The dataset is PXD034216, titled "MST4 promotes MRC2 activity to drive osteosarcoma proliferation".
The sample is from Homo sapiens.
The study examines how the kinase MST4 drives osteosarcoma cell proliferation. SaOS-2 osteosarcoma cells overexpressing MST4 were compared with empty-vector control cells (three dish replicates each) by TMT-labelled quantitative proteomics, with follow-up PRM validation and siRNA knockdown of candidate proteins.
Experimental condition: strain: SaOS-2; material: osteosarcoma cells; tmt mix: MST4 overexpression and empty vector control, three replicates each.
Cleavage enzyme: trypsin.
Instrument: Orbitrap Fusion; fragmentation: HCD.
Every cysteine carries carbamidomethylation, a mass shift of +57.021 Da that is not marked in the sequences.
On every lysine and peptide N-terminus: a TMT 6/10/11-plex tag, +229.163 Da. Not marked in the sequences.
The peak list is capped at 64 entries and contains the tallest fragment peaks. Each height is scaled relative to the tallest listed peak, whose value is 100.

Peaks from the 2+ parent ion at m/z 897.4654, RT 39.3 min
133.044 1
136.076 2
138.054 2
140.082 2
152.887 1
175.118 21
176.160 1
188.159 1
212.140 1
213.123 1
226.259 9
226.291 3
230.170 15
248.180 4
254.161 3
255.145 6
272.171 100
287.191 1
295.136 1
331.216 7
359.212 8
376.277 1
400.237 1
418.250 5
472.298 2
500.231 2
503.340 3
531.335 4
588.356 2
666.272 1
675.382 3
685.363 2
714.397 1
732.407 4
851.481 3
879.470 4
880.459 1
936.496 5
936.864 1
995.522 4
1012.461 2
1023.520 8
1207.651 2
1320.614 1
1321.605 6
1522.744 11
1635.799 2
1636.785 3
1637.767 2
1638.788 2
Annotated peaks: {"272.17": "y2+", "175.12": "y1+", "230.17": "whole tag", "1522.74": "b14+", "1023.52": "b9+", "331.22": "b1+", "255.15": "y2-NH3+", "418.25": "b2+", "936.50": "b8+", "531.34": "b3+", "879.47": "b7+", "732.41": "b6+", "254.16": "y2-H2O+", "675.38": "b5+", "851.48": "a7+", "503.34": "a3+", "588.36": "b4+", "500.23": "PSVTD internal", "400.24": "b2-H2O+", "714.40": "b6-H2O+"}
Matches:
1. TSLGSGFGSPSVTDPR (99%)
Mods: only the fixed ones
Molecular formula: C74[13C]4H125N20[15N]O27
Calculated monoisotopic mass: 1792.9158 Da
Precursor error: +0.2 ppm
Explained intensity: 75%
Backbone bonds with an ion: 11 of 15
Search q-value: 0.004
Source protein: Plakophilin-4 (PKP4, Q99569)
Residues whose order the peaks leave open: P10-D14